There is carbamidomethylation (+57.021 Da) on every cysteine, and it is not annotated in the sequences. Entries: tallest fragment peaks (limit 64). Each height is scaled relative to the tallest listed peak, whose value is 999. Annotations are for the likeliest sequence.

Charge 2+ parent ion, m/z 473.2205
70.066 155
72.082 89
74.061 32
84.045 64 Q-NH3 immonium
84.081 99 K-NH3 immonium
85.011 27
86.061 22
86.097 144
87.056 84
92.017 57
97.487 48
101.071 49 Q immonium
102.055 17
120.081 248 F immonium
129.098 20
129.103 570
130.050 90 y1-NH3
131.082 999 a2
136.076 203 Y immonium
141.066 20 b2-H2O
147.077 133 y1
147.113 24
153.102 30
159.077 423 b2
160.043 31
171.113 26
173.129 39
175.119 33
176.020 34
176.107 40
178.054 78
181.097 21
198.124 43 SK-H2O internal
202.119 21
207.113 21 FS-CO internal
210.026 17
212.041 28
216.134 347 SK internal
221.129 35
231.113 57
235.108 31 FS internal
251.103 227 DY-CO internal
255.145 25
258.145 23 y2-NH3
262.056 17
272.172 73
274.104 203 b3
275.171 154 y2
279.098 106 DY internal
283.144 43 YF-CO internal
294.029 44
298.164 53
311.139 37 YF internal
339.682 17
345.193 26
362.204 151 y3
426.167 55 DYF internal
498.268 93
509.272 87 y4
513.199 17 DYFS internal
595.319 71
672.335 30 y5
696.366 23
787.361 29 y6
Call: SADYFSKQ, high
Mods: none; Molecular formula: C42H60N10O15; Calculated mass: 944.4240 Da; Mass error: +2.6 ppm; Bonds covered: 6 of 7; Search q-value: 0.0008

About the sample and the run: Recorded for this sample: organism: Montipora capitata; material: coral tissue and skeletal matrix. The digesting enzyme was trypsin. Instrument and fragmentation method: Q Exactive, HCD.